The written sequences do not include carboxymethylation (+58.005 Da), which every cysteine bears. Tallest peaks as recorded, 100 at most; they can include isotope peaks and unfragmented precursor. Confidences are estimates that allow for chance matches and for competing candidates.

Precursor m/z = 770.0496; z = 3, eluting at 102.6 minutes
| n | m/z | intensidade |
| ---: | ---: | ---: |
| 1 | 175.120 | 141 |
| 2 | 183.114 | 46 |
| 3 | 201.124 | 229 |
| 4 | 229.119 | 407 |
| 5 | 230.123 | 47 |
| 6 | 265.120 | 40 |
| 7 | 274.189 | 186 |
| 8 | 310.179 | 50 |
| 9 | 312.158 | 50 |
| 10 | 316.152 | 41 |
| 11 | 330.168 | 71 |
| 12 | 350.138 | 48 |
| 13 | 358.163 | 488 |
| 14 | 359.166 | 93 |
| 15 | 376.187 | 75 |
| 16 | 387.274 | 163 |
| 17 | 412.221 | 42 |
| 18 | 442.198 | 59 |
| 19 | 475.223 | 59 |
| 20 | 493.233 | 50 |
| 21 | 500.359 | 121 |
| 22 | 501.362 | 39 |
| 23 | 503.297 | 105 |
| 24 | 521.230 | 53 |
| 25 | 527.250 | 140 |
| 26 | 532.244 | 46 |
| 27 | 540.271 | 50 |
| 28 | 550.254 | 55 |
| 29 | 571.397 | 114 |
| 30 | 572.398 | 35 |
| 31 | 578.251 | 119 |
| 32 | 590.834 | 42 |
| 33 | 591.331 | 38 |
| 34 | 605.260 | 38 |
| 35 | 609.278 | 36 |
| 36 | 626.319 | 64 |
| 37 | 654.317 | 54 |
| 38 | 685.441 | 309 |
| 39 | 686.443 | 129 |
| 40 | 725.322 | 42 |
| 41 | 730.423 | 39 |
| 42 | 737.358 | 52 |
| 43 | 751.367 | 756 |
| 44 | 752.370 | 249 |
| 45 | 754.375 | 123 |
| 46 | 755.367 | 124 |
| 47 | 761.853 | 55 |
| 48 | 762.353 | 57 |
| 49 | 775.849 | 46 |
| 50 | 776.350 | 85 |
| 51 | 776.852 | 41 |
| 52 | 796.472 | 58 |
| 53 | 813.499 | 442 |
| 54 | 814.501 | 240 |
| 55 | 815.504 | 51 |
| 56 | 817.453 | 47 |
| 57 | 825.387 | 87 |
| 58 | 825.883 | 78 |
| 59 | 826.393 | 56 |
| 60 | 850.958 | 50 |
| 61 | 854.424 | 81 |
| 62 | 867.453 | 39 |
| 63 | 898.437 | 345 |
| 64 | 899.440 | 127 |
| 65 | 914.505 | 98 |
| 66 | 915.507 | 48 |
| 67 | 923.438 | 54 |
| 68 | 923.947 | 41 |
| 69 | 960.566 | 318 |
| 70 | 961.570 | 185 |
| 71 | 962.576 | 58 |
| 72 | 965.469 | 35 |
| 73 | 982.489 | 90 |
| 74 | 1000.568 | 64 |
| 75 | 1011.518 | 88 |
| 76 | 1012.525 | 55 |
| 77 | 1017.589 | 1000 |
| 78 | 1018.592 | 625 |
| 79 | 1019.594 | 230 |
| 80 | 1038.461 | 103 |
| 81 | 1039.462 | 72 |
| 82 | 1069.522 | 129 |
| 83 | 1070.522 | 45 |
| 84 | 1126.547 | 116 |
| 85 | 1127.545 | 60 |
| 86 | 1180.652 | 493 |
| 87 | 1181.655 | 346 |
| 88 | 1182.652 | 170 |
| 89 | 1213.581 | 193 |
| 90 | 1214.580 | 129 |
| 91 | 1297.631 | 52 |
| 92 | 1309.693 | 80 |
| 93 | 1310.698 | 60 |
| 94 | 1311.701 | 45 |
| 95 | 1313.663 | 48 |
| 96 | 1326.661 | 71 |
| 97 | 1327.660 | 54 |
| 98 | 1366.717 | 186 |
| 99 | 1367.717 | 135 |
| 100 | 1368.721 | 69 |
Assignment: VEPTVNDVQLSDLFPNTEYK
Chance of being right: 98%
Not ruled out: none found
Monoisotopic mass: 2307.1271 Da
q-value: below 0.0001
Assigned peaks: a2 (201.124), b2 (229.119), b2 13C (230.123), y2 (310.179), int. LSD (316.152), y6++ (376.187), int. PTVN (412.221), int. PNTE (442.198), int. PTVND (527.250), y4 (540.271), int. PNTEY (605.260), int. PTVNDV (626.319), y5 (654.317), b7-H2O (737.358), y6 (751.367), y6 13C (752.370), b7 (755.367), b8 (854.424), y7 (898.437), y7 13C (899.440), b9-NH3 (965.469), b9 (982.489), y8 (1011.518), y8 13C (1012.525), y9 (1126.547), y9 13C (1127.545), y10 (1213.581), y10 13C (1214.580), b12 (1297.631), y11 (1326.661), y11 13C (1327.660)

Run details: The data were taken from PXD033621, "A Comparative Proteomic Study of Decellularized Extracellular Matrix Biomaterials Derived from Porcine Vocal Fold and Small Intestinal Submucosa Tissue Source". Taxon: Sus scrofa. Recorded for this sample: material: vocal fold; treatment: decellularized. Digest: trypsin. Acquisition instrument: Orbitrap Fusion.